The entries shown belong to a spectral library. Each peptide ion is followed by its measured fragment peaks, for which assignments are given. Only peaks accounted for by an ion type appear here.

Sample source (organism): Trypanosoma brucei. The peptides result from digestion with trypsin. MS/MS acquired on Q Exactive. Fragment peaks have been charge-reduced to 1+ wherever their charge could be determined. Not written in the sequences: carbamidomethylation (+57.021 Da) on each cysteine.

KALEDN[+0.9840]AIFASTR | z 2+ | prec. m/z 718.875
102.055	16 imm. E
120.081	24 imm. F
175.119	57 y(1)
183.113	12 b(2)-17
200.140	13 b(2)
313.224	16 b(3)
434.236	17 y(4)
557.292	17 b(5)
581.303	33 y(5)
672.319	18 b(6)
694.383	12 y(6)
765.425	100 y(7)
880.457	52 y(8)
995.487	31 y(9)
1124.530	29 y(10)
1237.612	31 y(11)
Probability: 0.99